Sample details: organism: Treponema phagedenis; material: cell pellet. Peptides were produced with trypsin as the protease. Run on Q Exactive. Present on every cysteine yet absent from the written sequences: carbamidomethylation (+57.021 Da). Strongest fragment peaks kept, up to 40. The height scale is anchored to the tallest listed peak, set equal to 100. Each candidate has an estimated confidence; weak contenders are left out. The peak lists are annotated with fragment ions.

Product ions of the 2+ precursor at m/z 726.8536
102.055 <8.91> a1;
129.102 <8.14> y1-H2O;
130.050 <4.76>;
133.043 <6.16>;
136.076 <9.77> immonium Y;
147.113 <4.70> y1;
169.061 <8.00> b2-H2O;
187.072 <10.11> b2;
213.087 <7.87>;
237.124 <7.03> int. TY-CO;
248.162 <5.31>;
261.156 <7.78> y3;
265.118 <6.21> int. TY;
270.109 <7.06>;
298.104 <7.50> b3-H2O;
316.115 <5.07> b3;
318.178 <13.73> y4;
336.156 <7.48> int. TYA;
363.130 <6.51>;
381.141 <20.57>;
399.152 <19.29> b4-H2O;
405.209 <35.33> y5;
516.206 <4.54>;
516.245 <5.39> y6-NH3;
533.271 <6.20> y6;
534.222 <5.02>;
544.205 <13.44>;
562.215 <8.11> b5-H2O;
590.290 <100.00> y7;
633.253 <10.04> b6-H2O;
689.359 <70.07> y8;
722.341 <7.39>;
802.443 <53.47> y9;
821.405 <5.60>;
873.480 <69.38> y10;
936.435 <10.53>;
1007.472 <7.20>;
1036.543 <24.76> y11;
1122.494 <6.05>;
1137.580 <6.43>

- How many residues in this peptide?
  Length: 15 residues.

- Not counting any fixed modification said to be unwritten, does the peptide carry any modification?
  No, none to report.

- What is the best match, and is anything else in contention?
  EGETYALVGQSGGGK - 99%

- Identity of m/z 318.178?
  Ion: y4. m/z: 318.178. Corresponds to the last 4 residues (GGGK), charge 1+.